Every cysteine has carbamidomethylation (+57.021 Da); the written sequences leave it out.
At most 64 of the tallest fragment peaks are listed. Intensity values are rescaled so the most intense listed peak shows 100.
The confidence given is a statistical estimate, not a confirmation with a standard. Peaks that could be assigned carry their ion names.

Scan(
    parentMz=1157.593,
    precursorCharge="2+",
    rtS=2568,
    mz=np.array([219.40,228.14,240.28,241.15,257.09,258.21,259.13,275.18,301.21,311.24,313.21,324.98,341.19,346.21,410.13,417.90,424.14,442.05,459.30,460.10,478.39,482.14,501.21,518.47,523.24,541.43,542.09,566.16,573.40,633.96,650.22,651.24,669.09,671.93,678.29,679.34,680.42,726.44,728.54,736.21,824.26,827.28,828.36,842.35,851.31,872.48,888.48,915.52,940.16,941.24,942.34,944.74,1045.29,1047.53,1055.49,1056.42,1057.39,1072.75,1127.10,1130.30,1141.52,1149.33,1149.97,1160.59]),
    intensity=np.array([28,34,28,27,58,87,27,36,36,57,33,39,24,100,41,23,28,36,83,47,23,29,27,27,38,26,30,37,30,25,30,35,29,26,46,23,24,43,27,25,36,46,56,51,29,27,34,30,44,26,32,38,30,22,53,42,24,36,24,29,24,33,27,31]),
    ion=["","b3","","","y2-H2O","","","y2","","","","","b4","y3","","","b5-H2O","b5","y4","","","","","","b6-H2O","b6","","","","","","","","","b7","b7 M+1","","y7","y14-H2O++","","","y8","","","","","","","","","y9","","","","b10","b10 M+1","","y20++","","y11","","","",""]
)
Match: VAGITVHYVDEGMDTGPIIAQK
Certainty: 99%
Competing matches: none in contention
Molecular formula: C102H164N26O33S | Calculated monoisotopic mass: 2313.1675 Da | Matched intensity: 37% | Bond coverage: 14 of 21 | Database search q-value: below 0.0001 | From protein: Phosphoribosylglycinamide formyltransferase (purN, P12040) | Position in protein: 132-153 | Precursor neutral mass: 2313.171 Da | Order taken from the database: V1-A2, Y8-D10, G12-M13, G16-I18, Q21-K22

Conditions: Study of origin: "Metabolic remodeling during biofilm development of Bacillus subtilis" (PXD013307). Species of origin: Bacillus subtilis subsp. subtilis NCIB 3610 = ATCC 6051 = DSM 10. Recorded for this sample: strain: NCIB 3610; material: pellicle biofilm cells; time: 28 h. Digestion: trypsin. The peptide ions were fragmented by HCD. MS2 resolution: low (0.5 m/z tolerance).